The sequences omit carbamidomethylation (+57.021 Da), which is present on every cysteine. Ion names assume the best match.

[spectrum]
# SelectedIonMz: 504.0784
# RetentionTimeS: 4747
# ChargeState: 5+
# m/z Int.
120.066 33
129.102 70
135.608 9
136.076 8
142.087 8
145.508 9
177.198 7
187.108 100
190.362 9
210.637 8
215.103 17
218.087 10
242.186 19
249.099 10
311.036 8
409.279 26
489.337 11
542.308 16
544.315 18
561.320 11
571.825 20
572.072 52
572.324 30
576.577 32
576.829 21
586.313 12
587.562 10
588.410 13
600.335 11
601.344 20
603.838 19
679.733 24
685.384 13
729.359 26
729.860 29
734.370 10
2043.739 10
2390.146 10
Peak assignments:
120.066	y(1)
489.337	y(4)
588.410	y(5)
409.279	y(7)(2+)
215.103	b(2)
729.359	b(12)(2+)
187.108	a(2)
136.076	Imm-Y
729.860	b(12)(2+) 13C
Peptide call: DVEHKYARITEDLETKVKKLT (90%)
Modified residues: none
Calculated monoisotopic mass: 2515.3646 Da
Bonds covered: 6 of 20
Protein: Transforming acidic coiled-coil-containing protein 2-like (LOC113498922, A0A7E5W2Z2)
Taxon: Trichoplusia ni
Measured neutral mass: 2515.356 Da
Stretches of unproven order: D1-V2, E3-D12, L13-E14, T15-K16, K18-L20

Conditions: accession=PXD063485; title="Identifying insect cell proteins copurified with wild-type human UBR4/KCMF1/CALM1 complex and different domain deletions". Organism of origin: Trichoplusia ni. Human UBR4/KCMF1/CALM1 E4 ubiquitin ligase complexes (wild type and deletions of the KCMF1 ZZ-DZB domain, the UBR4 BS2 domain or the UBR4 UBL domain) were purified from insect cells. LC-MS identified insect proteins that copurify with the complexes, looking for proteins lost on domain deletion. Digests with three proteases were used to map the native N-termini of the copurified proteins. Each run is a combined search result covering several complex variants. For digestion, Asp-N was used. Peptides were fragmented with HCD and the spectra were recorded on Orbitrap Exploris 480.